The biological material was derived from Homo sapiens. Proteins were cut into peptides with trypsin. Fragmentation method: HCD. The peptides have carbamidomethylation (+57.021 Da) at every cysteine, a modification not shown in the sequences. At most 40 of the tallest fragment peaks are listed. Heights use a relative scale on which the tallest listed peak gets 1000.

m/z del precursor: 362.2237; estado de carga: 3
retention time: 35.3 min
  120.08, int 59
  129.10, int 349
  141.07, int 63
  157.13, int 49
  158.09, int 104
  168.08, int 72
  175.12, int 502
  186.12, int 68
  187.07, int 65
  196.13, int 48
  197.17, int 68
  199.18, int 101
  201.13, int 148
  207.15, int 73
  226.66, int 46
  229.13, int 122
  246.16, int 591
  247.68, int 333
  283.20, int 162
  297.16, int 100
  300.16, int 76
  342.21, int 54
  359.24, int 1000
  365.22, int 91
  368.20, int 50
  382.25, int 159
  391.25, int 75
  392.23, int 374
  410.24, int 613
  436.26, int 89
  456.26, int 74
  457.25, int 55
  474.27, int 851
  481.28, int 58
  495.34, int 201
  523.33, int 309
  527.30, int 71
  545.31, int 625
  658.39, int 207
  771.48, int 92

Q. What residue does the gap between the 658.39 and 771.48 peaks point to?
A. The gap is 113.09, which matches leucine or isoleucine (L/I), residue mass 113.08.

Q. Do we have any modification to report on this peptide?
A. The answer is no.

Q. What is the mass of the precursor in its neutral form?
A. (m/z − 1.00728) × 3 = 1083.649 Da.

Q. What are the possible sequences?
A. QGKLLADLAR (0.99)

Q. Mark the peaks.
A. 158.09 = a2 | 168.08 = b2-18 | 175.12 = y1 | 186.12 = int. GK | 187.07 = int. AD | 229.13 = y2-17 | 246.16 = y2 | 297.16 = b3-17 | 300.16 = int. LAD | 342.21 = y3-17 | 359.24 = y3 | 410.24 = b4-17 | 456.26 = y4-18 | 457.25 = y4-17 | 474.27 = y4 | 523.33 = b5-17 | 527.30 = y5-18 | 545.31 = y5 | 658.39 = y6 | 771.48 = y7

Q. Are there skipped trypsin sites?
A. 1 found, after K3.

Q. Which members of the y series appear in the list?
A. y1, y2, y3, y4, y5, y6 and y7.

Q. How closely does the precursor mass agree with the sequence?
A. With a calculated m/z of 362.2206, the error comes to +8.5 ppm.

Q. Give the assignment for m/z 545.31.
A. m/z 545.31 is assigned as y5, that is, the last 5 residues (ADLAR), charge 1+.